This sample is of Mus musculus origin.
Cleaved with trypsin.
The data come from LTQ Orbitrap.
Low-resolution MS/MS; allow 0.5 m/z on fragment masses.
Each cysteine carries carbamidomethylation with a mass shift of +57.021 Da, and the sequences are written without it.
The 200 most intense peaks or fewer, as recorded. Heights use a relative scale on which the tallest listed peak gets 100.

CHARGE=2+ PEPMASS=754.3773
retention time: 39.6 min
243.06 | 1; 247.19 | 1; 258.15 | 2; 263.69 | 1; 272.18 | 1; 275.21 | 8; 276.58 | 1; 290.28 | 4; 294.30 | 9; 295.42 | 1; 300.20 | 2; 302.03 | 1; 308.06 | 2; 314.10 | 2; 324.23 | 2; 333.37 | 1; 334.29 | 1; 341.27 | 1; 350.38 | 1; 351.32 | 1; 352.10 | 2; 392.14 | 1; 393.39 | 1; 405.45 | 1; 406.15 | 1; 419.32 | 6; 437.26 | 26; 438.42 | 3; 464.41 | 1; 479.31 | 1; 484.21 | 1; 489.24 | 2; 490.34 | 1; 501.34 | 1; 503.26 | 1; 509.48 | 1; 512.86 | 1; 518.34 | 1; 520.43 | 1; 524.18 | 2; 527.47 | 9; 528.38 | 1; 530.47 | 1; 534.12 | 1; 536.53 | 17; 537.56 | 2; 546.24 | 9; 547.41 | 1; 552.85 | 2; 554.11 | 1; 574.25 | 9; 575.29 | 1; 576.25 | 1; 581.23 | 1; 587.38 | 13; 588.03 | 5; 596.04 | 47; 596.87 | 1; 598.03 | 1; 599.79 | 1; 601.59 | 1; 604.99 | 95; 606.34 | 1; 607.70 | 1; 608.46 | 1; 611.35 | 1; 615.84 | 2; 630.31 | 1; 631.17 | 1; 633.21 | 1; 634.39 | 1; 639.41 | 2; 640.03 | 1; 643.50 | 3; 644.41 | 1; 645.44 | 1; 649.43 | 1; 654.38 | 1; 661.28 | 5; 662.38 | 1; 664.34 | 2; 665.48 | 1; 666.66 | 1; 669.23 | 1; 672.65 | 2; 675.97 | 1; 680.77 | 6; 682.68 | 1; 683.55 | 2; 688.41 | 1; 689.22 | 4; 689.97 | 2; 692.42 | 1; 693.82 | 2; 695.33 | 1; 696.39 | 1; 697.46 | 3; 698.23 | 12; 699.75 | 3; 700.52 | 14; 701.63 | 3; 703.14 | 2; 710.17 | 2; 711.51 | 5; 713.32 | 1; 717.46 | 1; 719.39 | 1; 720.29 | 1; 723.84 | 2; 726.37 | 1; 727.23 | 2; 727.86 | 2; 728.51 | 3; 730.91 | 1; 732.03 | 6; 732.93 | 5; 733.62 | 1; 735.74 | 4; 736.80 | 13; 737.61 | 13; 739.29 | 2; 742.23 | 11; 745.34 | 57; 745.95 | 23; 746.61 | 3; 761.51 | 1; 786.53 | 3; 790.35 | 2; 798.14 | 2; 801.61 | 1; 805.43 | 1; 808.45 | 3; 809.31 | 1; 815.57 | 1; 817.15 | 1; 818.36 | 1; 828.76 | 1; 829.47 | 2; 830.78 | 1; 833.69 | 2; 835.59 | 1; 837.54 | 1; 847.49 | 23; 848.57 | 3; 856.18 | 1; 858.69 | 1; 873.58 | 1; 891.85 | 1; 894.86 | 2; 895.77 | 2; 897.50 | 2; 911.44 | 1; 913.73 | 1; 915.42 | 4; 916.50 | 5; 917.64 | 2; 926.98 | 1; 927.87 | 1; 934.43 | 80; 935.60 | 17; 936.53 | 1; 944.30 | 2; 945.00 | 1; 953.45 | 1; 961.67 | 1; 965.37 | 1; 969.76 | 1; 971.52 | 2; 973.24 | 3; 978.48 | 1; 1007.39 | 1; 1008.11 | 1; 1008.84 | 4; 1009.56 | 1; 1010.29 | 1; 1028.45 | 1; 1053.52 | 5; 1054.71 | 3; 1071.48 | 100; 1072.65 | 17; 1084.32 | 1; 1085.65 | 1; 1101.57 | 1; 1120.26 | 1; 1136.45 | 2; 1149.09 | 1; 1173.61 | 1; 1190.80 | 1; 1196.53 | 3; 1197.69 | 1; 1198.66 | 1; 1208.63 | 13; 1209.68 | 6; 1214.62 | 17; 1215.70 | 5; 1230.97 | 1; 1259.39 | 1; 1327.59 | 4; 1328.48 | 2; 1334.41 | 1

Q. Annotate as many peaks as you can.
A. 294.30 [y2 +LR(+6.02)], 700.52 [y5 +YNE], 847.49 [y6 +F], 934.43 [y7 +S], 1071.48 [y8 +H], 536.53 [y8++], 1208.63 [y9 +H], 604.99 [y9++], 698.23 [y10++ +W], 437.26 [b3 +IWH], 574.25 [b4 +H], 661.28 [b5 +S], 808.45 [b6 +F], 971.52 [b7 +Y], 1214.62 [b9 +NE], 1327.59 [b10 +L], 829.47 [y6-H2O], 916.50 [y7-H2O], 1053.52 [y8-H2O], 527.47 [y8-H2O++], 596.04 [y9-H2O++], 419.32 [b3-H2O], 790.35 [b6-H2O], 1196.53 [b9-H2O], 546.24 [a4], 745.34 [precursor-H2O++], 438.42 [b3 M+1], 575.29 [b4 M+1], 662.38 [b5 M+1], 701.63 [y5 M+1], 809.31 [b6 M+1], 848.57 [y6 M+1], 917.64 [y7-H2O M+1], 935.60 [y7 M+1], 1054.71 [y8-H2O M+1], 1072.65 [y8 M+1], 1197.69 [b9-H2O M+1], 1209.68 [y9 M+1], 1215.70 [b9 M+1], 1328.48 [b10 M+1]

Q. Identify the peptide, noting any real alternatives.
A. IWHHSFYNELR(+6.02)
Estimated probability: 0.99

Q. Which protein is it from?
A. Actin, aortic smooth muscle (Acta2, P62737), residues 87 to 97 (shared; other genes: 2).

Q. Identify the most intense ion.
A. mz=1071.48; ion=y8; description=the last 8 residues (HSFYNELR), charge 1+

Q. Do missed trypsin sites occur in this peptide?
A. Missed cleavages: none.